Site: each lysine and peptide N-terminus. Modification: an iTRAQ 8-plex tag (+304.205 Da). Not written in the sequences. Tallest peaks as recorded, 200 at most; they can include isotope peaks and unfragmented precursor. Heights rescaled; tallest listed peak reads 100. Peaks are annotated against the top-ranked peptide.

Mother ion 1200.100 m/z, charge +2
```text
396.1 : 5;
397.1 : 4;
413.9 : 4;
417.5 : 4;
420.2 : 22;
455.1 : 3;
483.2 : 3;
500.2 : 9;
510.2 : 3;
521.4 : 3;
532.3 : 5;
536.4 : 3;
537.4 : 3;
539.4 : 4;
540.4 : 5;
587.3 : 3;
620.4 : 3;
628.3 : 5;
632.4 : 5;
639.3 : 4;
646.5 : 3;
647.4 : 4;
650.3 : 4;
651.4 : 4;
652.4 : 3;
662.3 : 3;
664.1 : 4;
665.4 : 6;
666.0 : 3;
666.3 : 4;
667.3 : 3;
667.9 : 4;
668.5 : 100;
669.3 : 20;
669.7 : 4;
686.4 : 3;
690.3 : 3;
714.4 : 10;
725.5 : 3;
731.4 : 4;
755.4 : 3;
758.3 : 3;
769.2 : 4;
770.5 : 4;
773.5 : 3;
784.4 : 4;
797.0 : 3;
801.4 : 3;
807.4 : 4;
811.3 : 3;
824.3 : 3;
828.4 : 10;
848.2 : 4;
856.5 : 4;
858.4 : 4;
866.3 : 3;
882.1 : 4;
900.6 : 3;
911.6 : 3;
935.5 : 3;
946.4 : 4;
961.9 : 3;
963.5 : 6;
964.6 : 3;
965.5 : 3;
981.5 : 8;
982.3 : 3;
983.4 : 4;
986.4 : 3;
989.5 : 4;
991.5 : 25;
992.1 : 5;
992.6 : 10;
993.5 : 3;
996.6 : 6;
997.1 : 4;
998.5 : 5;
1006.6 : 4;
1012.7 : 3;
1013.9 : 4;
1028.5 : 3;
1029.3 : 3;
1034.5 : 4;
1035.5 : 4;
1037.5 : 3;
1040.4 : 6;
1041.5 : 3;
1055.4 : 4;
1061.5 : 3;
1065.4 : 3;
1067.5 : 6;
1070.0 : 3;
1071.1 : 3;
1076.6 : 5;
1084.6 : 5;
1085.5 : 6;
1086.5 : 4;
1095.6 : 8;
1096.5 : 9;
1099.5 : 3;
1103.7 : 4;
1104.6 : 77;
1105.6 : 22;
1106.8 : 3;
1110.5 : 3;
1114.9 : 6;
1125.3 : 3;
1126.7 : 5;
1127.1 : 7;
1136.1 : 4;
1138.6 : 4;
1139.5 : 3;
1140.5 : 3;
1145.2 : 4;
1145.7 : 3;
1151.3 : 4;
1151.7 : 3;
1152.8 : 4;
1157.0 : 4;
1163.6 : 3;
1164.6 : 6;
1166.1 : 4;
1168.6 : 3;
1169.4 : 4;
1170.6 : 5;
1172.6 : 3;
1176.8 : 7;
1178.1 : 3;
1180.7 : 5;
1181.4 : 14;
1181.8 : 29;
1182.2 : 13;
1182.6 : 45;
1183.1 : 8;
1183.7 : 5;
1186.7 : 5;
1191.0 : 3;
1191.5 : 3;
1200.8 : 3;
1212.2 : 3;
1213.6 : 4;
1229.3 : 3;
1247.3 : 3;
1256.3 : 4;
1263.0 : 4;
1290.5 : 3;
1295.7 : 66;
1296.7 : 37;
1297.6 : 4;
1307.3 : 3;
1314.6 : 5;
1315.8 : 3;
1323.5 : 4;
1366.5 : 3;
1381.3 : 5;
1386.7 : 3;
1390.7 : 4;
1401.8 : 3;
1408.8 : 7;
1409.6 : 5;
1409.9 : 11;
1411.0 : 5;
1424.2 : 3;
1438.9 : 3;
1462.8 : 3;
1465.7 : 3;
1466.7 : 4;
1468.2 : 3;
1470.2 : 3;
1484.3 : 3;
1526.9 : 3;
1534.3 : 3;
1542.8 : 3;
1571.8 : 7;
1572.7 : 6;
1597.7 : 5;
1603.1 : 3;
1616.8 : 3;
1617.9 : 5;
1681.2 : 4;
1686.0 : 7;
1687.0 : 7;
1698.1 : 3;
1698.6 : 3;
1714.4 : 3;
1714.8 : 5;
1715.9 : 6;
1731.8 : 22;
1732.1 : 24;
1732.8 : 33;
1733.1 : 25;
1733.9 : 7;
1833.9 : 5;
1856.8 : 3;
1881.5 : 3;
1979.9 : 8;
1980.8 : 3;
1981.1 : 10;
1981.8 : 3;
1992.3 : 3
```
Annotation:
668.5  y6
1104.6  b6
1295.7  y12
1296.7  y12 13C
991.5  b5
1732.1  b12
420.2  b1
1105.6  b6 13C
669.3  y6 13C
714.4  b3
828.4  b4
500.2  y4
1979.9  y17
1408.8  y13
1571.8  y14
1085.5  y10
963.5  a5
1572.7  y14 13C
1067.5  y10-18
1715.9  b12-17 13C
998.5  y9
1076.6  a6
1714.8  b12-17
1314.6  b8
1390.7  y13-18
539.4  a2
911.6  y8
1980.8  y17 13C
686.4  a3
1401.8  b9
1315.8  b8 13C
811.3  b4-17
1616.8  b11
Call: DFFNYLPLSSQDPAPVRE, probability 0.99
Mods: only the fixed ones | Elemental formula: C103[13C]7H163N26[15N]O33 | Monoisotopic mass: 2398.2112 Da | Explained intensity: 39% | Bonds covered: 11 of 17 | From protein: Propionyl-CoA carboxylase beta chain, mitochondrial (PCCB, P05166) | Residues: 273-290 | Taxon: Homo sapiens | Observed mass: 2398.185 Da | Peptide ends: one end was not made by the enzyme

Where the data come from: The material is from Homo sapiens. Sample conditions: material: brain frontal lobe extract; clinical group: non-dementia postmortem; extract: streptavidin affinity capture eluate with biotinylated somatostatin peptide baits; mixed baits: SST28, SST14, SST14Δ7–10 control. Digestion was done with trypsin. Fragmentation by CID; spectra measured on Orbitrap Fusion ETD. Expect fragment mass errors of up to 0.5 m/z.